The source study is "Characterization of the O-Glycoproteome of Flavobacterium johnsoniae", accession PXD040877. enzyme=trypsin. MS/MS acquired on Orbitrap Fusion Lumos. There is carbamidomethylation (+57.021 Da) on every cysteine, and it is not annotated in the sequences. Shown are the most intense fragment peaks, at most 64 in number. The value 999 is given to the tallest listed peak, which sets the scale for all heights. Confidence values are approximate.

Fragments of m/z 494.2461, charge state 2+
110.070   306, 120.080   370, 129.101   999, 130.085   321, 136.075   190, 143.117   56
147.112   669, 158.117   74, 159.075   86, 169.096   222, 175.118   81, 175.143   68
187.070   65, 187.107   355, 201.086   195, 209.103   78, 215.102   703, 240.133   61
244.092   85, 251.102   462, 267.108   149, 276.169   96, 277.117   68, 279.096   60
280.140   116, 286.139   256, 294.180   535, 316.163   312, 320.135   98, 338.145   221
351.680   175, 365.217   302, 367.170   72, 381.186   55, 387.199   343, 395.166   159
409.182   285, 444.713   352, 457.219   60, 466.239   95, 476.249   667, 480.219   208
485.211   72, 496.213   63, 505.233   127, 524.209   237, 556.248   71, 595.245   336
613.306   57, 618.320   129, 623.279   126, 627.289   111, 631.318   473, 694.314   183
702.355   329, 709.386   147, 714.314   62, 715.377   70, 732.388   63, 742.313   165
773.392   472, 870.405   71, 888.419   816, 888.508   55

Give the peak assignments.
- 147.112: y(1)
- 294.180: y(2)
- 365.217: y(3)
- 631.318: y(5)
- 316.163: y(5)++
- 702.355: y(6)
- 351.680: y(6)++
- 773.392: y(7)
- 387.199: y(7)++
- 888.419: y(8)
- 444.713: y(8)++
- 215.102: b(2)
- 286.139: b(3)
- 623.279: b(6)
- 694.314: b(7)
- 129.101: y(1)-H2O
- 130.085: y(1)-NH3
- 276.169: y(2)-H2O
- 476.249: y(4)-H2O
- 613.306: y(5)-H2O
- 870.405: y(8)-H2O
- 187.107: a(2)
- 159.075: internal-DA-CO
- 187.070: internal-DA
- 201.086: internal-EA
- 209.103: internal-AH
- 267.108: internal-HE
- 280.140: internal-AAH
- 320.135: internal-AHE-H2O
- 338.145: internal-AHE
- 395.166: internal-DAAH
- 409.182: internal-AAHE
- 485.211: internal-HEAF
- 110.070: Imm-H
- 120.080: Imm-F

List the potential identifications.
VDAAHEAFK
Confidence: 99%